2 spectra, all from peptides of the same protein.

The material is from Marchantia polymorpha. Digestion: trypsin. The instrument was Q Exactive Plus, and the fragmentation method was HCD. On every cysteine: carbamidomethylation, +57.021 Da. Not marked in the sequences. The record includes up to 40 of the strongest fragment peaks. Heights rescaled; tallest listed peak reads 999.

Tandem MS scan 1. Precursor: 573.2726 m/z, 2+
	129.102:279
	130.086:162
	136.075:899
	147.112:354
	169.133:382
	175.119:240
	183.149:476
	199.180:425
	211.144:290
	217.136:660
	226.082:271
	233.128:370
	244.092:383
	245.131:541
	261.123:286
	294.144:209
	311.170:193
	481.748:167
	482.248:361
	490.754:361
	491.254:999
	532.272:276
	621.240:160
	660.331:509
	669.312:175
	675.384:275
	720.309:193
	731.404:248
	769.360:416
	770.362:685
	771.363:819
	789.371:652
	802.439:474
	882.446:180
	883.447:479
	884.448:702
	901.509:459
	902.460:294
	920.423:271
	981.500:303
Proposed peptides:
* ENIEQDIER, fairly high
Matched peaks:
y(1)	175.119
b(2)-H2O	226.082
b(2)	244.092
y(4)	532.272
y(5)	660.331
y(6)-H2O	771.363
y(6)	789.371
y(7)-H2O	884.448
y(7)	902.460

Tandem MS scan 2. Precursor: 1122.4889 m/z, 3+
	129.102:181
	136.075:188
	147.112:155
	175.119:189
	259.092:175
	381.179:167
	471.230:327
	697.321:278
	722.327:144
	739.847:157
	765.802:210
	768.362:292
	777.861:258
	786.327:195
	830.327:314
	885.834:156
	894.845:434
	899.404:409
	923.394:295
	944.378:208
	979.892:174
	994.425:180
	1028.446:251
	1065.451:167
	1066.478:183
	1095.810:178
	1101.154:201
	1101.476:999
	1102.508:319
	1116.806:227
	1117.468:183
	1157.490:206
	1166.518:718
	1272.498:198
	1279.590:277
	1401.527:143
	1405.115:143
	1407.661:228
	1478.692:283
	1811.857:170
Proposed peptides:
* RAENPEAMEEDEEEEVAQITAAHFEESM[Oxidation]K, high
Matched peaks:
y(1)-H2O	129.102
y(1)	147.112
int(EE)	259.092
y(3)	381.179
b(4)	471.230
b(6)	697.321
y(13)++	739.847
b(13)++	765.802
b(7)	768.362
y(6)	786.327
b(14)++	830.327
b(15)-H2O++	885.834
b(15)++	894.845
b(8)	899.404
y(7)	923.394
b(16)++	944.378
b(17)++	979.892
y(8)	994.425
b(9)	1028.446
y(9)	1065.451
prec-CH4SO+++	1101.154
y(10)-CH4SO	1102.508
prec-NH3+++	1116.806
b(10)	1157.490
y(10)	1166.518
b(11)	1272.498
y(11)	1279.590
y(12)	1407.661
y(13)	1478.692

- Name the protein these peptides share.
  Uncharacterized protein (AXG93_1200s1510, A0A176WJS4).

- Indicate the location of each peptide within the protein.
  ENIEQDIER (713-721), RAENPEAMEEDEEEEVAQITAAHFEESMK (725-753).

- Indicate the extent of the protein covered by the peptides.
  Covered: 38 of 817 residues = 5%.